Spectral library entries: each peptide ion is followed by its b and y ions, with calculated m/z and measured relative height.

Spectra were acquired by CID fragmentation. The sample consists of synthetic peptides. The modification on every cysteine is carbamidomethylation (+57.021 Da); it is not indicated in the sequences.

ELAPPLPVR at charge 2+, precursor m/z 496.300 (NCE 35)
<peaks>
175.119/1.00 "y1"
243.134/4.00 "b2"
314.171/7.00 "b3"
339.719/100.00 "y6 2+"
371.240/32.01 "y3"
375.237/9.00 "y7 2+"
484.324/2.00 "y4"
581.377/8.00 "y5"
621.361/1.00 "b6"
678.430/21.00 "y6"
749.467/6.00 "y7"
</peaks>

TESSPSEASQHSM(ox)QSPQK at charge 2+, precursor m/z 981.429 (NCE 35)
<peaks>
372.224/25.71 "y3"
459.256/20.00 "y4"
587.315/5.71 "y5"
589.246/2.86 "b6"
718.289/8.57 "b7"
734.350/11.43 "y6"
779.352/100.00 "y14 2+"
789.326/11.43 "b8"
795.820/8.57 "b15 2+"
821.382/45.70 "y7"
822.868/22.85 "y15 2+"
866.384/57.13 "y16 2+"
876.358/11.43 "b9"
908.376/8.57 "b17 2+"
958.441/48.56 "y8"
1004.417/8.57 "b10"
1086.500/11.43 "y9"
1141.476/20.00 "b11"
1173.532/39.99 "y10"
1228.508/5.71 "b12"
1244.569/31.42 "y11"
1373.611/5.71 "y12"
1375.543/5.71 "b13"
1503.602/11.43 "b14"
1557.696/5.71 "y14"
1590.634/20.00 "b15"
</peaks>

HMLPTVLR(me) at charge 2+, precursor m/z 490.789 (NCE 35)
<peaks>
189.135/3.00 "y1"
251.671/2.00 "y4 2+"
269.107/58.01 "b2"
300.197/2.00 "y5 2+"
302.219/2.00 "y2"
382.191/25.00 "b3"
401.287/1.00 "y3"
502.335/1.00 "y4"
599.388/85.01 "y5"
679.360/2.00 "b6"
712.472/100.00 "y6"
792.444/3.00 "b7"
843.512/29.00 "y7"
</peaks>

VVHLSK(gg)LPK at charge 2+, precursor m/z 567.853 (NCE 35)
<peaks>
199.144/1.00 "b2"
244.166/7.00 "y2"
336.203/16.00 "b3"
357.250/3.00 "y3"
446.274/2.00 "b7 2+"
449.287/8.00 "b4"
468.785/100.00 "y7 2+"
494.801/3.00 "b8 2+"
518.319/12.00 "y8 2+"
536.319/7.00 "b5"
599.388/5.00 "y4"
686.420/24.00 "y5"
778.457/4.00 "b6"
799.504/21.00 "y6"
891.541/11.00 "b7"
936.562/6.00 "y7"
988.594/2.00 "b8"
</peaks>

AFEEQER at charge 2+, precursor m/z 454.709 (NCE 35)
<peaks>
175.119/9.00 "y1"
219.113/41.99 "b2"
304.162/9.00 "y2"
345.656/9.00 "y5 2+"
348.155/10.00 "b3"
419.190/17.00 "y6 2+"
432.220/28.00 "y3"
477.198/5.00 "b4"
561.263/34.01 "y4"
605.257/4.00 "b5"
690.305/100.00 "y5"
734.299/4.00 "b6"
</peaks>

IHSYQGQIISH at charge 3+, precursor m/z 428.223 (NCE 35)
<peaks>
156.077/13.00 "y1"
235.142/17.00 "y4 2+"
243.109/12.00 "y2"
251.150/4.00 "b2"
299.171/18.01 "y5 2+"
315.156/41.99 "b5 2+"
327.682/17.00 "y6 2+"
338.182/3.00 "b3"
343.666/13.00 "b6 2+"
356.193/91.99 "y3"
391.711/3.00 "y7 2+"
407.696/62.01 "b7 2+"
464.238/58.01 "b8 2+"
469.277/100.00 "y4"
473.243/4.00 "y8 2+"
501.246/7.00 "b4"
516.759/4.00 "y9 2+"
520.780/10.00 "b9 2+"
564.296/9.00 "b10 2+"
585.289/4.00 "y10 2+"
597.336/11.00 "y5"
629.304/22.00 "b5"
654.357/18.99 "y6"
686.326/8.00 "b6"
814.384/21.00 "b7"
927.468/1.00 "b8"
</peaks>

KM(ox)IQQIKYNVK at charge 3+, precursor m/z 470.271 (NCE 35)
<peaks>
147.113/6.25 "y1"
195.114/1.56 "b3 2+"
259.144/3.12 "b4 2+"
323.173/3.12 "b5 2+"
326.195/3.12 "y5 2+"
382.737/3.12 "y6 2+"
389.222/6.25 "b3"
443.763/100.00 "b7 2+"
446.766/1.56 "y7 2+"
510.795/3.12 "y8 2+"
517.280/4.69 "b4"
523.287/20.31 "y4"
525.294/1.56 "b8 2+"
567.338/31.25 "y9 2+"
582.316/6.25 "b9 2+"
631.850/9.38 "b10 2+"
640.855/65.62 "y10 2+"
645.339/7.81 "b5"
651.382/18.75 "y5"
758.423/9.38 "b6"
764.466/4.69 "y6"
</peaks>

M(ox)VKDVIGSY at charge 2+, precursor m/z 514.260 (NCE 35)
<peaks>
182.081/58.74 "y1"
247.111/6.35 "b2"
269.113/23.80 "y2"
326.135/44.43 "y3"
375.206/3.17 "b3"
380.207/3.17 "b7 2+"
423.723/79.35 "b8 2+"
439.219/19.04 "y4"
440.742/3.17 "y8 2+"
490.233/3.17 "b4"
589.301/23.80 "b5"
653.314/3.17 "y6"
702.385/100.00 "b6"
759.407/34.91 "b7"
781.409/17.46 "y7"
846.439/77.78 "b8"
</peaks>

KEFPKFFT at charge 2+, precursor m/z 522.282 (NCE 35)
<peaks>
258.145/15.78 "b2"
267.134/39.48 "y2"
389.218/13.16 "b6 2+"
393.713/7.89 "y6 2+"
405.213/42.11 "b3"
414.202/5.26 "y3"
458.234/7.89 "y7 2+"
462.753/100.00 "b7 2+"
502.266/26.32 "b4"
542.297/13.16 "y4"
630.361/34.20 "b5"
639.350/57.91 "y5"
777.429/31.57 "b6"
786.419/68.41 "y6"
915.461/52.64 "y7"
924.498/10.53 "b7"
</peaks>

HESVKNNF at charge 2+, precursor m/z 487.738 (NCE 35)
<peaks>
166.086/5.71 "y1"
267.109/85.69 "b2"
280.129/11.43 "y2"
311.171/2.86 "y5 2+"
348.177/11.43 "b6 2+"
354.141/5.71 "b3"
394.172/8.57 "y3"
405.199/45.70 "b7 2+"
453.209/34.28 "b4"
522.267/17.14 "y4"
581.304/17.14 "b5"
621.336/17.14 "y5"
695.347/8.57 "b6"
708.367/100.00 "y6"
837.410/39.99 "y7"
</peaks>

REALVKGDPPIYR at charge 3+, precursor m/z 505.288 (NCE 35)
<peaks>
274.663/2.00 "y4 2+"
323.190/14.00 "y5 2+"
377.732/2.00 "b7 2+"
435.246/100.00 "b8 2+"
470.272/3.00 "b4"
473.261/2.00 "y8 2+"
483.772/3.00 "b9 2+"
548.319/5.00 "y4"
569.341/17.00 "b5"
645.372/54.98 "y5"
670.372/1.00 "b12 2+"
697.436/2.00 "b6"
817.420/3.00 "y7"
869.484/6.00 "b8"
</peaks>

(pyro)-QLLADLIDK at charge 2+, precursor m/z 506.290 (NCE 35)
<peaks>
147.113/4.00 "y1"
225.123/4.00 "b2"
262.140/40.99 "y2"
337.690/2.00 "y6 2+"
338.207/50.98 "b3"
375.224/24.00 "y3"
394.232/20.00 "y7 2+"
409.245/93.02 "b4"
450.774/6.00 "y8 2+"
488.308/47.00 "y4"
524.271/30.00 "b5"
603.335/100.00 "y5"
637.356/20.00 "b6"
674.372/36.01 "y6"
750.440/18.99 "b7"
787.456/11.00 "y7"
865.467/3.00 "b8"
900.540/2.00 "y8"
</peaks>